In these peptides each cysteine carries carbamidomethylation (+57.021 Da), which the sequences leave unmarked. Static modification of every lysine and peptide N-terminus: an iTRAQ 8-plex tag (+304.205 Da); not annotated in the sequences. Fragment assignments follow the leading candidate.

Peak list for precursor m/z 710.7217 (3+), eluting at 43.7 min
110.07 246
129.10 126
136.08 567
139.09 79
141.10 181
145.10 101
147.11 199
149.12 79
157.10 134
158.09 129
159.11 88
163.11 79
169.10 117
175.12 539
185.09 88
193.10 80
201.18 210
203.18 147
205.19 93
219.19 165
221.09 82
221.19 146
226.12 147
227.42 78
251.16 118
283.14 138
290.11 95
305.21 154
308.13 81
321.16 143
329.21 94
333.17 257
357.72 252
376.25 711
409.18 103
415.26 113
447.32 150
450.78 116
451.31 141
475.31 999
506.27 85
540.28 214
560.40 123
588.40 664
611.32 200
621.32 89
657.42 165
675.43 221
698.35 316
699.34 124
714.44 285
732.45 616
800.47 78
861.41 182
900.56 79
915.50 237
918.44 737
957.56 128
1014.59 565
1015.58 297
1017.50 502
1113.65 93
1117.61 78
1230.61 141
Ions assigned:
y_1 +R 175.12
y_4 +TTY 540.28
y_5 +A 611.32
y_6 +S 698.35
y_7 +Y 861.41
y_8 +G 918.44
y_9 +V 1017.50
y_12 +GGV 1230.61
b_1 +A 376.25
b_2 +V 475.31
b_3 +L 588.40
b_4 +S 675.43
b_5 +G 732.45
b_7 +PA 900.56
b_8 +G 957.56
b_9 +G 1014.59
b_10 +V 1113.65
y_1-NH3 158.09
y_2-NH3 321.16
b_4-H2O 657.42
b_5-H2O 714.44
a_2 447.32
a_3 560.40
int. GV-CO 129.10
int. PA-CO 141.10
int. GV 157.10
int. PA 169.10
int. GY-CO 193.10
int. GY 221.09
int. GPA 226.12
int. GPAG 283.14
int. GYS-H2O 290.11
int. GYS 308.13
imm. Y 136.08
Putative IDs:
1. AVLSGPAGGVVGYSATTYR (99%)
PTMs: only the fixed ones | Cleavages seen: 15 of 18 | Precursor neutral mass: 2129.143 Da | Residues the ladder does not order: P6-A7, T16-Y18

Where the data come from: Derived from Capra hircus. The proteins underwent trypsin digestion. MS used: Q Exactive HF.